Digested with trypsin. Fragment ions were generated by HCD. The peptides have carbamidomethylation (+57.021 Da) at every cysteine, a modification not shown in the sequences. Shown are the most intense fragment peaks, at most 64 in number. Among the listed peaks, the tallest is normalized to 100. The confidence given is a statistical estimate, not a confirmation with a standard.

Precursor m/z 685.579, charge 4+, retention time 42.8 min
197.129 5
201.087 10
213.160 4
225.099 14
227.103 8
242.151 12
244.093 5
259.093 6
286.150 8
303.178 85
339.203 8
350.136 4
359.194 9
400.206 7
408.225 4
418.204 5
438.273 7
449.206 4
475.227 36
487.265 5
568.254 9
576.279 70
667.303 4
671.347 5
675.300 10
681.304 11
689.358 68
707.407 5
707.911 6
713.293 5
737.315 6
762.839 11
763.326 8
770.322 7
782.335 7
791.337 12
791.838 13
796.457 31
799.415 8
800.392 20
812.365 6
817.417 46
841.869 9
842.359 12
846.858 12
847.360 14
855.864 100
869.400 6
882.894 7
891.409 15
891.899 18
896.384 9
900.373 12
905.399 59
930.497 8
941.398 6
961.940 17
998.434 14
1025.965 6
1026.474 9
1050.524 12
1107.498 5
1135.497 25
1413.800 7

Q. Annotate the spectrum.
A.
y2 +QR 303.178
y3 +D 418.204
y4 +G 475.227
y5 +T 576.279
y6 +L 689.358
y7 +Q 817.417
y8 +I 930.497
b2 +HS 225.099
b7 770.322
b8 +V 869.400
b9 +E 998.434
b10 +H 1135.497
b10(2+) 568.254
b12(2+) +PE 681.304
b13(2+) +Y 762.839
b14(2+) +G 791.337
b15(2+) +E 855.864
b16(2+) +V 905.399
b17(2+) +I 961.940
b18(2+) +Q 1025.965
y2-NH3 286.150
y6-H2O 671.347
y7-H2O 799.415
y7-NH3 800.392
y7-H2O(2+) 400.206
b14-H2O(2+) 782.335
b15-H2O(2+) 846.858
b15-NH3(2+) 847.360
b16-H2O(2+) 896.384
a10 1107.498
internal-IV 213.160
internal-PE 227.103
internal-IQ 242.151
internal-DQ 244.093
internal-EYG 350.136
internal-YGEV 449.206
internal-PEYGEV 675.300
b14(2+) isotope 791.838
b18(2+) isotope 1026.474

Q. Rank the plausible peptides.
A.
- HSCNGTIVEHPEYGEVIQLTGDQR (prob. 99%)

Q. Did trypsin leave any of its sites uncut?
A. None were missed.